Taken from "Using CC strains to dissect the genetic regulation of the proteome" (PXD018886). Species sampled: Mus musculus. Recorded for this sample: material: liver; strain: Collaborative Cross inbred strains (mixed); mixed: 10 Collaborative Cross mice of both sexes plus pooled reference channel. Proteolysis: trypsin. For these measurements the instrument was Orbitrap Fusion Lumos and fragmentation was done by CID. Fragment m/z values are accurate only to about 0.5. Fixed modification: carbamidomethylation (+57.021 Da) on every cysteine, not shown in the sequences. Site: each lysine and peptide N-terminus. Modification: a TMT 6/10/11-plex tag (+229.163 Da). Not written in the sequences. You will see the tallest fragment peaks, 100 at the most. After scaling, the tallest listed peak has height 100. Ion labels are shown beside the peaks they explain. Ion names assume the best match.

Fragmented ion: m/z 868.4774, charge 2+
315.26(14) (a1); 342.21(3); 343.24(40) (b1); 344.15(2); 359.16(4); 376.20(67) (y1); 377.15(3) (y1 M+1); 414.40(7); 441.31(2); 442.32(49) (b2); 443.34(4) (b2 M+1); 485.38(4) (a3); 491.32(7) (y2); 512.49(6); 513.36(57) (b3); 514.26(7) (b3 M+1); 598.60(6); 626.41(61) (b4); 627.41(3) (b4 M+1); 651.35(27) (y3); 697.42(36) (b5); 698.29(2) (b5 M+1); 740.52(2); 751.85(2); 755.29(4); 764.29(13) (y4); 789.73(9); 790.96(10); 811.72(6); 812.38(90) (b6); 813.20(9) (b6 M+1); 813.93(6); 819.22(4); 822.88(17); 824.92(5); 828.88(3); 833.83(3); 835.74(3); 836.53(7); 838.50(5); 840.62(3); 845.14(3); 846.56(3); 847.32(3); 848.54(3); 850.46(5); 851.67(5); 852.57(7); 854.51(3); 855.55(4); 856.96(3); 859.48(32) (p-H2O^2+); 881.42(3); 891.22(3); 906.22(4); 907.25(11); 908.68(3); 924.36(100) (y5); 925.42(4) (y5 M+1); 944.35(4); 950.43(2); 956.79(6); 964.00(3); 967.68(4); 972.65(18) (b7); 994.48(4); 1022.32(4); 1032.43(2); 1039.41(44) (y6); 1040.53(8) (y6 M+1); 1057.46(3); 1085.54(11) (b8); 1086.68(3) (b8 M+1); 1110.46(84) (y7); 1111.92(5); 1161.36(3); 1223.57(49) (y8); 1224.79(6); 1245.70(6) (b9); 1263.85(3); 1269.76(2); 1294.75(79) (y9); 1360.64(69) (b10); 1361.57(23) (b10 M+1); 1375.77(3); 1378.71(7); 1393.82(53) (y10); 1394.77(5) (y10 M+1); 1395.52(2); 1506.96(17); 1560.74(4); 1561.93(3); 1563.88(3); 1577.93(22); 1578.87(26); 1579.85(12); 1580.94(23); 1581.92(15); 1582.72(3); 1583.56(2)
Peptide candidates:
1) LVALADCLCDK, probability 0.99
Calculated mass: 1734.9414 Da; Mass error: -0.7 ppm; Explained intensity: 74%; Cleavages seen: 10 of 10; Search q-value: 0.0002; Precursor neutral mass: 1734.940 Da; Order not fixed by the main ion series: none